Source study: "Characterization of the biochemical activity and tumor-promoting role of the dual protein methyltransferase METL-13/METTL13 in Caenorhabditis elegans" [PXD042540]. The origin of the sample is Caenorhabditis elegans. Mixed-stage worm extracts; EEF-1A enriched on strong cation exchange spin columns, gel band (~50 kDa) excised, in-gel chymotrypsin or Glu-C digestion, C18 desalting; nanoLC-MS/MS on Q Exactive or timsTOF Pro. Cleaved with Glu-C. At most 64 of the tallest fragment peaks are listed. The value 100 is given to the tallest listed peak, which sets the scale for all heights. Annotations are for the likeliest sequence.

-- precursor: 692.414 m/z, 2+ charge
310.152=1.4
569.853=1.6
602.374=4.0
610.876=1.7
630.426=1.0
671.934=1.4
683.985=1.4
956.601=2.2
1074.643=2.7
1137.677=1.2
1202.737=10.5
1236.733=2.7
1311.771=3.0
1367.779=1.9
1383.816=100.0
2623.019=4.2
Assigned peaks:
1074.643	b9
1137.677	y9
1202.737	b10
1236.733	y10
1383.816	precursor
Likeliest peptide: FVKVRPLAYKY (probable, 90%)
Modifications: none
Molecular formula: C69H106N16O14
Share of listed intensity explained: 83%
Cleavages seen: 4 of 10
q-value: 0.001
From protein: Tryptophan--tRNA ligase, cytoplasmic (wars-1, G5EDY2)
Residues: 407-417
Residues the ladder does not order: K3-Y9